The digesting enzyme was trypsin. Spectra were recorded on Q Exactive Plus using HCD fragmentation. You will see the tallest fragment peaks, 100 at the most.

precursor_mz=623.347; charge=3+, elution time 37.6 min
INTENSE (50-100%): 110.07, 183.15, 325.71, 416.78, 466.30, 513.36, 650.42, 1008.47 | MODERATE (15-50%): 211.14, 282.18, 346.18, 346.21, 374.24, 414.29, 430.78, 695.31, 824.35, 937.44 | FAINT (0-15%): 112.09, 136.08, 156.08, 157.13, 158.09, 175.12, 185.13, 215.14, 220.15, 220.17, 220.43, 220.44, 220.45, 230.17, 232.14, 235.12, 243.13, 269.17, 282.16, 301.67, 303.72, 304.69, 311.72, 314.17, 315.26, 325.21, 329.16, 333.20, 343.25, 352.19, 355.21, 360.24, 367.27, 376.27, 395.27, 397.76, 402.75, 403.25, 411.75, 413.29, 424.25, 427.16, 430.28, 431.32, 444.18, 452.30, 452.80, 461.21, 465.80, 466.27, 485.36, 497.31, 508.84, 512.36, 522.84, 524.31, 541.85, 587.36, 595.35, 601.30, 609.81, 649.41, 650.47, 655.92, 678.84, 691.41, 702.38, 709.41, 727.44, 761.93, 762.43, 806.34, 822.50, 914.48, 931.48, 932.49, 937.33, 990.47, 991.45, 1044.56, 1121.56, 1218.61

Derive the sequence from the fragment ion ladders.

Neutral precursor mass: 1867.019 Da, from m/z 623.347 at charge 3+.

We read the y series from the C-terminus, starting from water plus a proton (19.018):
y1 175.12: +156.10 = R
y2 232.14: +57.02 = G
y3 346.18: +114.04 = N
y4 461.21: +115.03 = D
y6 695.31: +234.10 = possibly A + Y, or F + S, or H + P
y7 824.35: +129.04 = E
y8 937.44: +113.09 = L/I
y9 1008.47: +71.03 = A
y10 1121.56: +113.09 = L/I
y11 1218.61: +97.05 = P
The whole peptide (MH+) lies 649.42 above the last y ion, matching residues not identified by this step

Starting from a proton (1.007), the b series reads from the N-terminus:
b1 343.25: +342.24 = L/I with the terminal +229.16
b2 414.29: +71.04 = A
b3 513.36: +99.07 = V
b4 650.42: +137.06 = H

Together the steps give (tmt)-LAVHPLALE[gap 234.10]DNGR, with each open stretch written as its mass. L is written for L/I.

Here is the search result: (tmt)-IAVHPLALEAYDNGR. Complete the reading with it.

- AY: calculated 234.100, observed 234.10
The whole peptide comes to 1867.015 Da, against 1867.019 measured.

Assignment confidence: almost certain, 99%
Fragment matches:
| m/z | ion |
|---|---|
| 513.36 | b3 |
| 325.71 | b4²⁺ |
| 650.42 | b4 |
| 110.07 | H immonium |
| 1008.47 | y9 |
| 183.15 | int PL-CO |
| 466.30 | b7²⁺ |
| 346.18 | y3 |
| 430.78 | b6²⁺ |
| 282.18 | int PLA |
| 824.35 | y7 |
| 695.31 | y6 |
| 937.44 | y8 |
| 211.14 | int PL |
| 414.29 | b2 |
| 374.24 | b5²⁺ |
| 1121.56 | y10 |
| 1218.61 | y11 |
| 522.84 | b8²⁺ |
| 587.36 | b9²⁺ |
| 461.21 | y4 |
| 609.81 | y11²⁺ |
| 175.12 | y1 |
| 343.25 | b1 |
| 485.36 | a3 |
| 230.17 | cleaved tag |
| 235.12 | int HP |
| 395.27 | int PLAL |
| 806.34 | y7-H2O |
| 185.13 | int LA |
| 136.08 | Y immonium |
| 524.31 | int PLALE |
| 158.09 | y1-NH3 |
| 315.26 | a1 |
| 329.16 | y3-NH3 |
| 157.13 | int LA-CO |
| 232.14 | y2 |
| 314.17 | int ALE |
| 243.13 | int LE |
| 762.43 | b12²⁺ iso1 |
| 215.14 | int LE-CO |
| 991.45 | y9-NH3 |
| 761.93 | b12²⁺ |
| 990.47 | y9-H2O |
| 112.09 | R-NH3 immonium |
| 595.35 | int PLALEA |
| 444.18 | y4-NH3 |
| 601.30 | y11-NH3²⁺ |